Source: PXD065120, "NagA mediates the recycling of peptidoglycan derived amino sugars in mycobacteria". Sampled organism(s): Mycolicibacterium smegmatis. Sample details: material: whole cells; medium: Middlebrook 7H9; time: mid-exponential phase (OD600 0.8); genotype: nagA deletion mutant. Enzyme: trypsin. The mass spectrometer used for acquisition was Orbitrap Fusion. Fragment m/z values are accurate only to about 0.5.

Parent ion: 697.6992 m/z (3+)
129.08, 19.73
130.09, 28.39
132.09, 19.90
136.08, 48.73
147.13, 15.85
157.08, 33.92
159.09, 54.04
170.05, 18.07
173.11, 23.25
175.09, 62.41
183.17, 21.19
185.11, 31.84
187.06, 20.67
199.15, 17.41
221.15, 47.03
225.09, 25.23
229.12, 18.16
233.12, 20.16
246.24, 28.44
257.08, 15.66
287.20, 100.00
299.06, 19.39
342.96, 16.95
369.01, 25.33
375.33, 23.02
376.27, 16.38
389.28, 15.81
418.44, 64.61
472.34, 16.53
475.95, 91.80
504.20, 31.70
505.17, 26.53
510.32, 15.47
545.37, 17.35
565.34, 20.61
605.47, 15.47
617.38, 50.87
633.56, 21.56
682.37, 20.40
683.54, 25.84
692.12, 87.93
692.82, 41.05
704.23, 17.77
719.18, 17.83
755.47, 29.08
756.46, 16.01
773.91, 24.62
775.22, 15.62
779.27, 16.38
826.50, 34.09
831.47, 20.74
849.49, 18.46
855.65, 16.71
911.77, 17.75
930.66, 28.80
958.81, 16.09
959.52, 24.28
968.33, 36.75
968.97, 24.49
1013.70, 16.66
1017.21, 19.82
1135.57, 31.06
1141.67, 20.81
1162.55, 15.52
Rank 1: RITELAAALSDDFDRLER (99%)
Mods: none | Chemical formula: C89H147N27O31 | Calculated mass: 2090.0756 Da | Mass error: +0.1 ppm | Matched intensity: 41% | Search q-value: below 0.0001 | Protein's organism: Mycolicibacterium smegmatis | Stretches of unproven order: T3-A6, L9-D11, F13-E17
What each peak is: 175.09 y1; 418.44 y6^2+; 475.95 y7^2+; 633.56 y10^2+; 704.23 y12^2+; 911.77 y16^2+; 968.33 y17^2+; 136.08 b2^2+; 342.96 b6^2+; 755.47 b7; 826.50 b8; 1141.67 b11; 157.08 y1-18; 129.08 a1; 472.34 a4; 287.20 y4^2+ or y2-17; 692.12 parent-18^3+; 756.46 b7 isotope